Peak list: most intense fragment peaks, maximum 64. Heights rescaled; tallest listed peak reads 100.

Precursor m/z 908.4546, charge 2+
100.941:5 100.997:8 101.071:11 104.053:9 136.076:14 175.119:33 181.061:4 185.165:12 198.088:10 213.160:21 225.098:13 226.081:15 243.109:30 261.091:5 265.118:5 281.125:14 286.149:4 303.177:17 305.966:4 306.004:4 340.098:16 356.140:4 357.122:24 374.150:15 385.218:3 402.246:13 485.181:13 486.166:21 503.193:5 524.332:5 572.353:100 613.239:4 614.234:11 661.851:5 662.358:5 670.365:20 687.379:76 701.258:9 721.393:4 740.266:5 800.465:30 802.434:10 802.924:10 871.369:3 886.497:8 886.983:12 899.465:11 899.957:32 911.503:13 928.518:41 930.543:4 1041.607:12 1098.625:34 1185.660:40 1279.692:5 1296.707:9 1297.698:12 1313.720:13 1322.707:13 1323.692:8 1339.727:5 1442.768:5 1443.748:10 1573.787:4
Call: QNMEQSGIQIN[Deamidated]GIVQR (confidence 99%)
PTMs: deamidation on N11; Precursor error: +0.1 ppm; Share of listed intensity explained: 69%; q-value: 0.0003; Protein match: N-acetylmuramoyl-L-alanine amidase (CD630_07840, Q189Y1); Protein's organism: Clostridioides difficile; Observed mass: 1814.895 Da
Assigned peaks:
100.941 5 ?
100.997 8 ?
101.071 11 a1
104.053 9 Imm-M
136.076 14 ?
175.119 33 y1
181.061 4 ?
185.165 12 IV-CO internal
198.088 10 ?
213.160 21 IV internal
225.098 13 b2-H2O
226.081 15 b2-NH3
243.109 30 b2
261.091 5 ME internal
265.118 5 ?
281.125 14 ?
286.149 4 y2-NH3
303.177 17 y2
305.966 4 ?
306.004 4 ?
340.098 16 ?
356.140 4 b3-H2O
357.122 24 b3-NH3
374.150 15 b3
385.218 3 y3-NH3
402.246 13 y3
485.181 13 b4-H2O
486.166 21 b4-NH3
503.193 5 b4
524.332 5 ?
572.353 100 y5
613.239 4 b5-H2O
614.234 11 ?
661.851 5 ?
662.358 5 ?
670.365 20 ?
687.379 76 y6
701.258 9 b6-NH3
721.393 4 ?
740.266 5 ?
800.465 30 y7
802.434 10 ?
802.924 10 ?
871.369 3 b8-NH3
886.497 8 ?
886.983 12 ?
899.465 11 ?
899.957 32 ?
911.503 13 y8-NH3
928.518 41 y8
930.543 4 ?
1041.607 12 y9
1098.625 34 y10
1185.660 40 y11
1279.692 5 ?
1296.707 9 ?
1297.698 12 ?
1313.720 13 y12
1322.707 13 ?
1323.692 8 ?
1339.727 5 ?
1442.768 5 y13
1443.748 10 ?
1573.787 4 ?

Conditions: Sample species: Clostridioides difficile 630. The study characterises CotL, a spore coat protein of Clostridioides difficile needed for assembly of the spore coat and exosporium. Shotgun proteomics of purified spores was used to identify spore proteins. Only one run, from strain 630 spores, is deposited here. Recorded for this sample: strain: 630; material: spores; extract: total spore proteins, urea 8 M. Peptides were produced with trypsin as the protease. Acquisition details: instrument Q Exactive HF, fragmentation HCD.